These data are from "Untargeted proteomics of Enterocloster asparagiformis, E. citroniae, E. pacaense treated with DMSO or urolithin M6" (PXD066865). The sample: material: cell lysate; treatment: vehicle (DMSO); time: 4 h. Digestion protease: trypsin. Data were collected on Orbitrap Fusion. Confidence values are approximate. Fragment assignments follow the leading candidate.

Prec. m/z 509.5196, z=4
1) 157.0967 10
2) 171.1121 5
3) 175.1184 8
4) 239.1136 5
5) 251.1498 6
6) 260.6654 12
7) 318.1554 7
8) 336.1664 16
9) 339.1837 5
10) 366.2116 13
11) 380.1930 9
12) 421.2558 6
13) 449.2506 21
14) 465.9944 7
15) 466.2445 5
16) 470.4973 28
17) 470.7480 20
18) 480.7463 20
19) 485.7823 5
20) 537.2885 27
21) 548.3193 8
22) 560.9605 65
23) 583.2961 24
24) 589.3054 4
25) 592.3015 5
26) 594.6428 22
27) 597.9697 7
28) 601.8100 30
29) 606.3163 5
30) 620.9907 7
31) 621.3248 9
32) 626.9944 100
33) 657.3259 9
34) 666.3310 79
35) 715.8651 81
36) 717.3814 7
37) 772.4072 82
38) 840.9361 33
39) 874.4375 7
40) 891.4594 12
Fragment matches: 175.1184 [y_1], 366.2116 [y_6^2], 480.7463 [y_8^2], 537.2885 [y_9^2], 601.8100 [y_10^2], 666.3310 [y_11^2], 715.8651 [y_12^2], 772.4072 [y_13^2], 840.9361 [y_14^2], 560.9605 [y_14^3], 891.4594 [y_15^2], 594.6428 [y_15^3], 626.9944 [y_16^3], 470.4973 [y_16^4], 157.0967 [b_2], 620.9907 [b_17^3], 657.3259 [y_11-H2O^2], 171.1121 [internal AV], 239.1136 [internal TH], 251.1498 [internal HL], 318.1554 [internal PTH-H2O], 336.1664 [internal PTH], 449.2506 [internal PTHL], 548.3193 [internal PTHLV], 470.7480 [y_16^4+i], 621.3248 [b_17^3+i]
Call: GVPTHLVEELNDRETAVR (high)
PTMs: none
Calculated monoisotopic mass: 2034.0494 Da
Cleavages seen: 11 of 17
Neutral mass: 2034.049 Da
Residues the ladder does not order: G1-V2, N11-D12, R13-V17